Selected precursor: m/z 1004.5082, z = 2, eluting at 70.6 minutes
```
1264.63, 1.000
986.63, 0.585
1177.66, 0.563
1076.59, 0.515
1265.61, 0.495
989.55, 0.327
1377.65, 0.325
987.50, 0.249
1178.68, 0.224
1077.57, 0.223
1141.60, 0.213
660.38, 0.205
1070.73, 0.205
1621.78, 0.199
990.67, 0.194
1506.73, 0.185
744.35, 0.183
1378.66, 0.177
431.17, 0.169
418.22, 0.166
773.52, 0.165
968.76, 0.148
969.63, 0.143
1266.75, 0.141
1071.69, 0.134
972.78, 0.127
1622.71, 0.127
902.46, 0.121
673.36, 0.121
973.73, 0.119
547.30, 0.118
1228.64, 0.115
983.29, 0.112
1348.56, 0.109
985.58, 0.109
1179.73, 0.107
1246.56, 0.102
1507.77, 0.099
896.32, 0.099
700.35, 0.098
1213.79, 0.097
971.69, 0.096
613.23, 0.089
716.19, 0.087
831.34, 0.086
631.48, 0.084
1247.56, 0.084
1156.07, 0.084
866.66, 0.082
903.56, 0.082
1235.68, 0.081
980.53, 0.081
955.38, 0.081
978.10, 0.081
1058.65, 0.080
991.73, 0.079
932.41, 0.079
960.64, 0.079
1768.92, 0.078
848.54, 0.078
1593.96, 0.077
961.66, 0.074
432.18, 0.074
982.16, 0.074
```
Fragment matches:
| m/z | ion |
|---|---|
| 418.22 | y4 |
| 547.30 | y5 |
| 613.23 | b6-H2O |
| 660.38 | y6 |
| 744.35 | b7 |
| 773.52 | y7 |
| 831.34 | b8 |
| 902.46 | y8 |
| 903.56 | y8 iso1 |
| 932.41 | b9 |
| 989.55 | y9 |
| 990.67 | y9 iso1 |
| 1058.65 | y10-H2O |
| 1076.59 | y10 |
| 1077.57 | y10 iso1 |
| 1177.66 | y11 |
| 1178.68 | y11 iso1 |
| 1235.68 | b12 |
| 1264.63 | y12 |
| 1265.61 | y12 iso1 |
| 1348.56 | b13 |
| 1377.65 | y13 |
| 1378.66 | y13 iso1 |
| 1506.73 | y14 |
| 1507.77 | y14 iso1 |
| 1621.78 | y15 |
| 1622.71 | y15 iso1 |
| 1768.92 | y16 |
Proposed sequence: APAFDELSTSSEILETGIK (0.99)
Chemical formula: C88H142N20O33; Theoretical neutral mass: 2007.0048 Da; Mass error: -1.5 ppm; Intensity explained: 58%; Bonds covered: 13 of 18; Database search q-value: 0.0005; Precursor neutral mass: 2007.002 Da; Order not fixed by the main ion series: A1-A3, T16-K19

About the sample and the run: Enzyme used for proteolysis: trypsin. Data were collected with CID fragmentation on LTQ Orbitrap Velos. Fragment m/z values are accurate only to about 0.5.